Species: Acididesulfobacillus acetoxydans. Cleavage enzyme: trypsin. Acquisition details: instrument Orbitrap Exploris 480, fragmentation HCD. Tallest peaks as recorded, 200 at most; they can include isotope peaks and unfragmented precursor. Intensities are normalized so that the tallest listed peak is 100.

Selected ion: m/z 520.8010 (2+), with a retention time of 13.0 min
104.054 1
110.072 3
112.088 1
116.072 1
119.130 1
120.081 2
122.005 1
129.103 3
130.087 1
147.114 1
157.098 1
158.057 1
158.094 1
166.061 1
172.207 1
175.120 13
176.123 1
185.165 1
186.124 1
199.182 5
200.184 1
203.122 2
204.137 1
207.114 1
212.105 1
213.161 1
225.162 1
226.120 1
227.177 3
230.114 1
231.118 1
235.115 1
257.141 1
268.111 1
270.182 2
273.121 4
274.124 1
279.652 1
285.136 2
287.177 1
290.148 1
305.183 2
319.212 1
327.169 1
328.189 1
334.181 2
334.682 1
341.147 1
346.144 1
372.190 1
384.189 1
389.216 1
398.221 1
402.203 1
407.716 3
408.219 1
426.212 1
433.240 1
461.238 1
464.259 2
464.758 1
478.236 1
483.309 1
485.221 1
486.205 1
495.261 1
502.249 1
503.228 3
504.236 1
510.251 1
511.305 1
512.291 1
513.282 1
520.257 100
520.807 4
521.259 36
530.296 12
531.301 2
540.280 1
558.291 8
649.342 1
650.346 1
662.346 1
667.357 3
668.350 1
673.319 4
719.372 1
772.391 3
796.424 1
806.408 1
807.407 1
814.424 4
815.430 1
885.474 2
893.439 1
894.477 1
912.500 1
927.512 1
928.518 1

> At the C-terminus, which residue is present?
Lysine (K).

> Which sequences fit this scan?
LLFHPQTGK
Assignment confidence: very strong
Next best: none close

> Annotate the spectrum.
y_1 at 147.114; y_2 at 204.137; y_3 at 305.183; y_4 at 433.240; y_5 at 530.296; y_6 at 667.357; y_6++ at 334.181; y_7 at 814.424; y_7++ at 407.716; y_8 at 927.512; y_8++ at 464.259; b_2 at 227.177; b_4 at 511.305; y_1-H2O at 129.103; y_1-NH3 at 130.087; y_2-H2O at 186.124; y_5-NH3++ at 257.141; y_6-H2O at 649.342; a_2 at 199.182; a_4 at 483.309; parent-NH3++ at 512.291; internal QT-H2O at 212.105; internal PQ at 226.120; internal QT at 230.114; internal FH at 285.136; internal PQT at 327.169; internal PQTG at 384.189; internal LFH at 398.221; internal FHPQ at 510.251; immonium H at 110.072; immonium F at 120.081; a_2 iso1 at 200.184; y_6++ iso1 at 334.682; y_7++ iso1 at 408.219; y_8++ iso1 at 464.758; y_5 iso1 at 531.301; y_6-H2O iso1 at 650.346; y_7 iso1 at 815.430; y_8 iso1 at 928.518
Further peaks fit a co-eluting peptide: GVLVDPGGEAK/2 at m/z 521.28, with b_2 at 157.098; b_3 at 270.182; y_5 at 461.238; y_6 at 558.291; y_7 at 673.319; y_8 at 772.391; y_9 at 885.474